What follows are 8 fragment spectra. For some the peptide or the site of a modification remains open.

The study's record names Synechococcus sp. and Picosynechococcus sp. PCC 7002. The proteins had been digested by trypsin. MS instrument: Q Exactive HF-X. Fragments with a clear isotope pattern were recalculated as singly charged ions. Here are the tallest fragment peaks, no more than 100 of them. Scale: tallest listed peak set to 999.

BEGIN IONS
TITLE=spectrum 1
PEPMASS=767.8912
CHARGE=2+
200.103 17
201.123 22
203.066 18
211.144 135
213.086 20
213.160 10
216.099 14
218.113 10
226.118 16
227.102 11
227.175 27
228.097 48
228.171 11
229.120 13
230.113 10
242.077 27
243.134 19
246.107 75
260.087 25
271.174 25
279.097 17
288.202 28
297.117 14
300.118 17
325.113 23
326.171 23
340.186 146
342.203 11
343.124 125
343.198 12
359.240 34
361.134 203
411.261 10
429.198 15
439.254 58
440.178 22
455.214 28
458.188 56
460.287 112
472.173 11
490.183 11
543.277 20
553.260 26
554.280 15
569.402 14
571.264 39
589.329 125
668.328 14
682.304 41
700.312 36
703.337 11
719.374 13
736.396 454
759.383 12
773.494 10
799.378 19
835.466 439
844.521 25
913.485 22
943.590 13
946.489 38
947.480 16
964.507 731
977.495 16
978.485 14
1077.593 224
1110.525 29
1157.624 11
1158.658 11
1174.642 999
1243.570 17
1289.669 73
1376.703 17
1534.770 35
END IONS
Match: TGSDPIEVFETAIR, 0.99
Calculated monoisotopic mass: 1533.7675 Da
Explained intensity: 89%
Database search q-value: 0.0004
Annotated peaks: 203.066 [int SD]; 211.144 [int PI]; 213.086 [int DP]; 218.113 [a3]; 228.097 [b3-H2O]; 242.077 [int GSD-H2O]; 243.134 [int IE]; 246.107 [b3]; 260.087 [int GSD]; 271.174 [y2-NH3]; 288.202 [y2]; 300.118 [int SDP]; 326.171 [int DPI]; 340.186 [int PIE]; 342.203 [int IEV]; 343.124 [b4-H2O]; 359.240 [y3]; 361.134 [b4]; 439.254 [int PIEV]; 440.178 [b5-H2O]; 455.214 [int DPIE]; 458.188 [b5]; 460.287 [y4]; 553.260 [b6-H2O]; 589.329 [y5]; 682.304 [b7-H2O]; 700.312 [b7]; 719.374 [y6-NH3]; 736.396 [y6]; 799.378 [b8]; 835.466 [y7]; 946.489 [y8-H2O]; 947.480 [y8-NH3]; 964.507 [y8]; 1077.593 [y9]; 1157.624 [y10-NH3]; 1174.642 [y10]; 1289.669 [y11]; 1376.703 [y12]; 1534.770 [prec]

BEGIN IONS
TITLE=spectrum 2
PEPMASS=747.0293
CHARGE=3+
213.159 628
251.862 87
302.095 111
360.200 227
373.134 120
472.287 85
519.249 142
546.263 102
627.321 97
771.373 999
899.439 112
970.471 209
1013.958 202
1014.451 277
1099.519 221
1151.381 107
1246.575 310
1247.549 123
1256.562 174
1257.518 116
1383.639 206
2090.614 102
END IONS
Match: IVAGEDIGTHFEAQPQADNAR, 0.90
Calculated monoisotopic mass: 2238.0665 Da
Explained intensity: 76%
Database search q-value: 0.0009
Annotated peaks: 213.159 [b2]; 360.200 [y3]; 373.134 [int AGED]; 546.263 [y5]; 771.373 [y7]; 899.439 [y8]; 970.471 [y9]; 1013.958 [y19²⁺]; 1014.451 [y19²⁺ 13C]; 1099.519 [y10]; 1246.575 [y11]; 1383.639 [y12]

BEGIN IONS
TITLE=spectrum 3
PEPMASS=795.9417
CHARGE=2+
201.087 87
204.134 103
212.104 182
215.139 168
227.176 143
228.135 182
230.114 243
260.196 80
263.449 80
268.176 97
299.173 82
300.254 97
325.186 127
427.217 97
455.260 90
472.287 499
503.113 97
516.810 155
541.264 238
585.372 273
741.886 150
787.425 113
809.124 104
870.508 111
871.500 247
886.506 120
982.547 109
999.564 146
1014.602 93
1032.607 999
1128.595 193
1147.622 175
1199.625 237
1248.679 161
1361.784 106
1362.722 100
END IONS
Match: QTLTDPATIKDFLK, 0.90
Calculated monoisotopic mass: 1589.8665 Da
Explained intensity: 47%
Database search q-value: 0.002
Annotated peaks: 212.104 [b2-H2O]; 215.139 [int TL]; 230.114 [b2]; 260.196 [y2]; 325.186 [b3-H2O]; 427.217 [b4-NH3]; 516.810 [y9²⁺]; 541.264 [b5-H2O]; 787.425 [prec-NH3²⁺]; 1014.602 [y9-H2O]; 1032.607 [y9]; 1147.622 [y10]; 1248.679 [y11]; 1361.784 [y12]

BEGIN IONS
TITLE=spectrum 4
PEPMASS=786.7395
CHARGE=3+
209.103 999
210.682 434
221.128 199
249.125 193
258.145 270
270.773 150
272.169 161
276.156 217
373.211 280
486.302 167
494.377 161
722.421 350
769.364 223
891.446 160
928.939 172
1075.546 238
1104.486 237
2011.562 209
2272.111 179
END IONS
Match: AHGSTEGVTHHVDTSVAGLLIEK, 0.60
Annotated peaks: 209.103 [b2]; 258.145 [y2-H2O]; 276.156 [y2]; 928.939 [b19²⁺]; 1075.546 [y21²⁺]

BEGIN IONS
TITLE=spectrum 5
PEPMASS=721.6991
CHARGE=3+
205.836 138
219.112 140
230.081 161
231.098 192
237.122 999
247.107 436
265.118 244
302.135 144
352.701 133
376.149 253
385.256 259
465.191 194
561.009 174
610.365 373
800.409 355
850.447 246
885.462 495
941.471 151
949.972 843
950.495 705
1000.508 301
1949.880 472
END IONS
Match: YTEAVEQFRESVNPQPLR, 0.90
Calculated monoisotopic mass: 2162.0756 Da
Explained intensity: 71%
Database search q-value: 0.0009
Annotated peaks: 231.098 [int TE]; 237.122 [a2]; 247.107 [b2-H2O]; 265.118 [b2]; 302.135 [int TEA]; 376.149 [b3-H2O]; 385.256 [y3]; 465.191 [b4]; 610.365 [y5]; 800.409 [y13²⁺]; 885.462 [y15²⁺]; 941.471 [y16-NH3²⁺]; 949.972 [y16²⁺]; 1000.508 [y17²⁺]

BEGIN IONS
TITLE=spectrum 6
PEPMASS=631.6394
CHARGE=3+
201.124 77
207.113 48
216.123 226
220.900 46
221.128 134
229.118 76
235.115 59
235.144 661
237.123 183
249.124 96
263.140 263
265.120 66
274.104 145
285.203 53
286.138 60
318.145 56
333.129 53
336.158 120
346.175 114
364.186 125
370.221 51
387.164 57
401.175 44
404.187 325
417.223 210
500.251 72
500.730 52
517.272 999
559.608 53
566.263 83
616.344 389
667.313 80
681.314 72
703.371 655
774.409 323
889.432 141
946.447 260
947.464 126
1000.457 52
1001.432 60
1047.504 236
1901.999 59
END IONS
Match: YVTYATFTGDASVLNDR, 0.99
Calculated monoisotopic mass: 1891.8952 Da
Explained intensity: 71%
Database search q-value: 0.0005
Annotated peaks: 201.124 [int VT]; 221.128 [int TF-CO]; 235.144 [a2]; 237.123 [int TY-CO]; 249.124 [int TF]; 263.140 [b2]; 265.120 [int TY]; 274.104 [int TGD]; 346.175 [b3-H2O]; 364.186 [b3]; 387.164 [y3-NH3]; 404.187 [y3]; 517.272 [y4]; 616.344 [y5]; 703.371 [y6]; 774.409 [y7]; 889.432 [y8]; 1047.504 [y10]

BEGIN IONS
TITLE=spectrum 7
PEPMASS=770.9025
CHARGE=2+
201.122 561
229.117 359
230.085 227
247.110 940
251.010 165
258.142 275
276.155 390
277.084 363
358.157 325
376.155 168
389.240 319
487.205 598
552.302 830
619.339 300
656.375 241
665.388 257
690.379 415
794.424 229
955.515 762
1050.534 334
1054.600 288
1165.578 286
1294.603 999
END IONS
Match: DLEEVGEIQQRPK, 0.90
Calculated monoisotopic mass: 1539.7893 Da
Explained intensity: 33%
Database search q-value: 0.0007
Annotated peaks: 201.122 [a2]; 229.117 [b2]; 358.157 [b3]; 487.205 [b4]; 656.375 [y5]; 955.515 [y8]; 1054.600 [y9]

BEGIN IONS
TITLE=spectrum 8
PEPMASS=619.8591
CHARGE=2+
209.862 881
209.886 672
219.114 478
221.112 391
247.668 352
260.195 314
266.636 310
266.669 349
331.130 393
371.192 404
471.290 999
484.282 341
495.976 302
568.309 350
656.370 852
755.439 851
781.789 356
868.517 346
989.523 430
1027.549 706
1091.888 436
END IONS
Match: AVEALVANPNIK, 0.90
Calculated monoisotopic mass: 1237.7030 Da
Explained intensity: 42%
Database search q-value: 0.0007
Annotated peaks: 260.195 [y2]; 371.192 [b4]; 471.290 [y4]; 484.282 [b5]; 568.309 [y5-NH3]; 656.370 [y6]; 755.439 [y7]; 868.517 [y8]